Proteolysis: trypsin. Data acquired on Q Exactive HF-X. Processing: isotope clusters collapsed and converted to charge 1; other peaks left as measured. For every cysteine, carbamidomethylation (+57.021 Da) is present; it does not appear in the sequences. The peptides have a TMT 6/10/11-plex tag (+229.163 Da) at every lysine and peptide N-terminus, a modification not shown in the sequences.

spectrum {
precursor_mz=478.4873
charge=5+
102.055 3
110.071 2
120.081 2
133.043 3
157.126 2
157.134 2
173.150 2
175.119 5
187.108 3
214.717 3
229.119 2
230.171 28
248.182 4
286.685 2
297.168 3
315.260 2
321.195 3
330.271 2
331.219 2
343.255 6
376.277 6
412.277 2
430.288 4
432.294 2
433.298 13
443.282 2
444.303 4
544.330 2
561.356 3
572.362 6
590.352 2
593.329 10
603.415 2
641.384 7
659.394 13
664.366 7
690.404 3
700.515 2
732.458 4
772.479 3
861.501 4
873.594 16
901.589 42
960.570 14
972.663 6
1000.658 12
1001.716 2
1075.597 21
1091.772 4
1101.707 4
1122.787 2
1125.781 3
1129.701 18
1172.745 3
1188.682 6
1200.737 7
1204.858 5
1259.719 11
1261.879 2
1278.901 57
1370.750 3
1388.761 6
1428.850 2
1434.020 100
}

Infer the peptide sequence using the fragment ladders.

The precursor appears at m/z 478.4873 with charge 5+; its neutral mass is 2387.400 Da.

From the C-terminus, the y series, with water plus one proton (19.018) as its origin:
y1 175.119: +156.101 = R
y3 603.415: +428.296 = perhaps A + K(+229.16) (order unknown)
y4 732.458: +129.043 = E
y5 861.501: +129.043 = E
y6 960.570: +99.069 = V
y7 1075.597: +115.027 = D
y8 1188.682: +113.085 = L/I
y9 1259.719: +71.037 = A
y10 1388.761: +129.042 = E
The gap from the last y ion to the whole peptide (MH+) is 999.65, which corresponds to a gap, left open

Reading the b ions from the N-terminus, with a proton (1.007) as the start:
b1 343.255: +342.248 = L/I with the terminal +229.16
b2 430.288: +87.033 = S
b3 544.330: +114.042 = N
b4 901.589: +357.259 = K(+229.16)
b5 1000.658: +99.069 = V
b6 1129.701: +129.043 = E
b7 1200.737: +71.036 = A
b9 1428.850: +228.113 = perhaps D + L/I, or E + V, or M + P (order unknown)

Putting the steps together: LSNKVEALDVEE<gap 428.296>R. This is not a full sequence. Read L as L or I.

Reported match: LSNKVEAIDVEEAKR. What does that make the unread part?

Gap 428.296 -> AK(tmt) (428.295)
Whole peptide: calculated 2387.399 Da, measured 2387.400.

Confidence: secure, 99%
Ions assigned: 175.119 y1, 603.415 y3, 732.458 y4, 861.501 y5, 960.570 y6, 1075.597 y7, 1188.682 y8, 1259.719 y9, 1388.761 y10, 343.255 b1, 430.288 b2, 544.330 b3, 901.589 b4, 1000.658 b5, 1129.701 b6, 1200.737 b7, 1428.850 b9, 1370.750 y10-18, 412.277 b2-18, 315.260 a1, 873.594 a4, 972.663 a5, 1101.707 a6, 1172.745 a7, 102.055 Imm-E, 230.171 whole tag